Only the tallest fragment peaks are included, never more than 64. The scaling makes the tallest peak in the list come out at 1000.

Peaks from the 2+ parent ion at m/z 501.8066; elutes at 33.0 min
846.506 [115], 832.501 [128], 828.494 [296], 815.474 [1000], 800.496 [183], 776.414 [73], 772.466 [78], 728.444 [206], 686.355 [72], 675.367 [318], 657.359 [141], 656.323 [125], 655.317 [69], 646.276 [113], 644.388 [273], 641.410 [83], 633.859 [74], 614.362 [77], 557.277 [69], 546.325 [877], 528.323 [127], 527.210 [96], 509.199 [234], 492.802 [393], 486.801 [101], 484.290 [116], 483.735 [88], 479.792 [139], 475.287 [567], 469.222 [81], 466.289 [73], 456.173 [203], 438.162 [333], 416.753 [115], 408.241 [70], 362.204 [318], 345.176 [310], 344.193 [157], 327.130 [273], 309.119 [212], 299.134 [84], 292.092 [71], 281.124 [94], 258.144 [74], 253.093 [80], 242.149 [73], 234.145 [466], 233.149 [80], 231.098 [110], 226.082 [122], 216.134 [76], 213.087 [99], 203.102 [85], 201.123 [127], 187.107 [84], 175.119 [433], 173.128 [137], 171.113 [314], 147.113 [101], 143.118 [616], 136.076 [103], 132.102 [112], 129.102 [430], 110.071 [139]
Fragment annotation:
143.118	a2
171.113	b2
175.119	y1
258.144	b3
345.176	b4
408.241	y7-NH3²⁺
416.753	y7²⁺
466.289	y8²⁺
492.802	p-H2O²⁺
528.323	y4-NH3
614.362	b6
641.410	y5-NH3
728.444	y6-NH3
800.496	a8
815.474	y7-NH3
828.494	b8
832.501	y7
Sequences that fit:
1. AVSSIRTLR, 0.99
Mods: none; Calculated monoisotopic mass: 1001.5982 Da; Precursor error: +0.5 ppm; Matched intensity: 36%; Backbone bonds with an ion: 6 of 8

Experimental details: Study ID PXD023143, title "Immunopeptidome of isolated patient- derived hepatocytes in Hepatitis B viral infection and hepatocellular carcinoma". The biological source of the sample is Homo sapiens. Recorded for this sample: extract: HLA-I bound peptides (immunoprecipitation). Proteolytic digestion was not part of the sample preparation. Instrument = Orbitrap Fusion Lumos; fragmentation = HCD.